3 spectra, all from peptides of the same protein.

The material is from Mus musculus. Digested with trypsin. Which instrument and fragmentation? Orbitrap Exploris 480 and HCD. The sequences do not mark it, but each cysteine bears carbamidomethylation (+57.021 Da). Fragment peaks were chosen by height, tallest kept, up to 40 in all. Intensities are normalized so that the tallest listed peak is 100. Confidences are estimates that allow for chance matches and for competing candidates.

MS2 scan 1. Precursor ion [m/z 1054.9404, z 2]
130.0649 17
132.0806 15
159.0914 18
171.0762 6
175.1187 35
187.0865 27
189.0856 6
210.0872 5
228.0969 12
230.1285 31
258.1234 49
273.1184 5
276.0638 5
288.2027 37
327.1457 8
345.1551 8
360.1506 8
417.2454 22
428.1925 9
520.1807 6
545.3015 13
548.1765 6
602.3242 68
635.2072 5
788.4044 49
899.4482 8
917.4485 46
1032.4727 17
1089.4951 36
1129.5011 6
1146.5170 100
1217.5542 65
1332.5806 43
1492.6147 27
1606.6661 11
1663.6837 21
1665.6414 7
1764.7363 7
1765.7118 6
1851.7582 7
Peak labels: {"175.12": "y1", "288.20": "y2", "417.25": "y3", "545.30": "y4", "602.32": "y5", "788.40": "y6", "917.45": "y7", "1032.47": "y8", "1089.50": "y9", "1146.52": "y10", "1217.55": "y11", "1332.58": "y12", "1492.61": "y13", "1606.67": "y14", "1663.68": "y15", "1764.74": "y16", "1851.76": "y17", "258.12": "b2", "345.16": "b3", "327.15": "b3-H2O", "428.19": "b4-H2O", "230.13": "a2", "171.08": "int ST-H2O", "189.09": "int ST", "273.12": "int TGN", "276.06": "int CD", "360.15": "int STGN", "159.09": "imm. W"}
Best candidate: AWSTGNCDAGGDEWGQEIR, 99%

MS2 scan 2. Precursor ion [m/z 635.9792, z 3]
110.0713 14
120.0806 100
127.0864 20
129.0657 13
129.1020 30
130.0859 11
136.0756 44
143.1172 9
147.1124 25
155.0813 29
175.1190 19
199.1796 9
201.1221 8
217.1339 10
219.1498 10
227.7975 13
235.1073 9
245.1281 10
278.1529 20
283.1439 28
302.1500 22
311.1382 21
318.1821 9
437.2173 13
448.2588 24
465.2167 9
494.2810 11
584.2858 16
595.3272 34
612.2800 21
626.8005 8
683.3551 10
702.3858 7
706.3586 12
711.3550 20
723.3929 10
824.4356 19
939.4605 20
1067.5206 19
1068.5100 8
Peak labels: {"147.11": "y1", "278.15": "y2", "448.26": "y4", "595.33": "y5", "723.39": "y6", "824.44": "y7", "939.46": "y8", "1067.52": "y10", "155.08": "b2", "302.15": "b3", "465.22": "b4", "612.28": "b5", "711.36": "b6", "129.10": "y1-H2O", "130.09": "y1-NH3", "706.36": "y6-NH3", "127.09": "a2", "437.22": "a4", "584.29": "a5", "683.36": "a6", "129.07": "int GA", "217.13": "int PF-CO", "245.13": "int PF", "283.14": "int FY-CO", "311.14": "int FY", "318.18": "int FGL", "120.08": "imm. F", "136.08": "imm. Y"}
Best candidate: GPFYFVQGADTQFGLMK, 99%

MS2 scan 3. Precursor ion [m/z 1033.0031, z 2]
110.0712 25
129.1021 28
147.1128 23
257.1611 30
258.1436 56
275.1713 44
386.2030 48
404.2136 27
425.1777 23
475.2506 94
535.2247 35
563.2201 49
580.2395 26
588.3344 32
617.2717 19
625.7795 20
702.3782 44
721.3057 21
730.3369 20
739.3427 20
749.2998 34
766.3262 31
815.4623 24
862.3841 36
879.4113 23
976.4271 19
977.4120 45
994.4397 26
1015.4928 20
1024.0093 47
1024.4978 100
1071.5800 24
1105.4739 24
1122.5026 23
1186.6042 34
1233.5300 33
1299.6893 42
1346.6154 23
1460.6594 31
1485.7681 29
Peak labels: {"147.11": "y1", "275.17": "y2", "404.21": "y3", "475.25": "y4", "588.33": "y5", "702.38": "y6", "815.46": "y7", "1071.58": "y9", "1186.60": "y10", "1299.69": "y11", "1485.77": "y12", "766.33": "b6", "879.41": "b7", "994.44": "b8", "1122.50": "b9", "625.78": "b10++", "739.34": "b12++", "129.10": "y1-H2O", "257.16": "y2-H2O", "258.14": "y2-NH3", "386.20": "y3-H2O", "425.18": "b4-H2O", "563.22": "b5-NH3", "749.30": "b6-NH3", "862.38": "b7-NH3", "976.43": "b8-H2O", "977.41": "b8-NH3", "1105.47": "b9-NH3", "1233.53": "b10-NH3", "617.27": "b10-NH3++", "1346.62": "b11-NH3", "1460.66": "b12-NH3", "730.34": "b12-H2O++", "1024.01": "parent-H2O++", "1024.50": "parent-NH3++", "110.07": "imm. H"}
Best candidate: QAQDHWLDQQLNIAEQK, 99%

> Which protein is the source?
Serine/threonine-protein phosphatase CPPED1 (Cpped1, Q8BFS6).

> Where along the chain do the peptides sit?
GPFYFVQGADTQFGLMK (31-47), AWSTGNCDAGGDEWGQEIR (48-66), QAQDHWLDQQLNIAEQK (179-195).

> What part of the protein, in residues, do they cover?
covered=53; length=312 residues; coverage=17%